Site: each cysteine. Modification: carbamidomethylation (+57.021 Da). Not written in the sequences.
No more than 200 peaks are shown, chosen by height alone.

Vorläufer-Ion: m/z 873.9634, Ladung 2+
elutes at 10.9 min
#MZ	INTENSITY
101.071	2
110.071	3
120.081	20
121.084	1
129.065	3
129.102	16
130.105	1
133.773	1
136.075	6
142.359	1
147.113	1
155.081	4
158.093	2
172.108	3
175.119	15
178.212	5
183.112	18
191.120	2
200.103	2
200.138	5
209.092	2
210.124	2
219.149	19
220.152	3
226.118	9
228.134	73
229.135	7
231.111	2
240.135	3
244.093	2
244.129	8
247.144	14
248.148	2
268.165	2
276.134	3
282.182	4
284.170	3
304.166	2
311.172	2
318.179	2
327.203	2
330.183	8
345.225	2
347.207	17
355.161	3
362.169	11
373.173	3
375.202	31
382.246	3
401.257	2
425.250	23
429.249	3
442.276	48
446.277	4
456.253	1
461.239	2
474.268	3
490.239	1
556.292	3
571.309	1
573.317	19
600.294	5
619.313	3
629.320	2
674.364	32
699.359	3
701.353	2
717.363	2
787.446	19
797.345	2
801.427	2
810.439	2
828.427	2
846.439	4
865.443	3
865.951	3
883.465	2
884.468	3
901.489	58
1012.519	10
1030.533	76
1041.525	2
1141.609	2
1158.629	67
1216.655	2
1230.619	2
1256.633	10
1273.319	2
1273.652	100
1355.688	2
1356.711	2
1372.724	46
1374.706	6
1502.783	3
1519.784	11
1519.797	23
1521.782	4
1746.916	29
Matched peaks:
175.119,y1 +R
345.225,y3 +GL
442.276,y4 +P
573.317,y5 +M
674.364,y6 +T
787.446,y7 +L
901.489,y8 +N
1030.533,y9 +E
1158.629,y10 +K
1273.652,y11 +D
1372.724,y12 +V
1519.797,y13 +F
129.065,b2 +GA
228.134,b3 +V
375.202,b4 +F
474.268,b5 +V
846.439,b8 +DKE
158.093,y1-NH3
425.250,y4-NH3
556.292,y5-NH3
884.468,y8-NH3
1012.519,y9-H2O
1141.609,y10-NH3
571.309,y10-NH3 2+
1256.633,y11-NH3
1355.688,y12-NH3
801.427,y14-NH3 2+
210.124,b3-H2O
828.427,b8-H2O
101.071,a2
200.138,a3
347.207,a4
446.277,a5
865.443,p-NH3 2+
1746.916,p
155.081,int PG
219.149,int VF-CO
244.093,int EN
244.129,int DK
247.144,int VF
268.165,int PGL
318.179,int AVF
355.161,int DKE-H2O
362.169,int FVD
373.173,int DKE
461.239,int VFVD
120.081,immonium F
121.084,immonium F iso1
220.152,int VF-CO iso1
229.135,b3 iso1
248.148,int VF iso1
865.951,p-NH3 2+ iso1
Ranked matches:
1. GAVFVDKENLTMPGLR: 99%
Mods: none
Precursor error: -0.7 ppm
Intensity explained: 84%
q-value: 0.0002
Observed mass: 1745.912 Da
Order not shown by the fragments: G1-A2, G14-L15

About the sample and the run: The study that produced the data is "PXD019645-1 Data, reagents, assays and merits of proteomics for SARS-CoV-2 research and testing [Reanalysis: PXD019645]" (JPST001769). Proteolysis: trypsin. Tandem mass spectra were obtained on Orbitrap Fusion Lumos.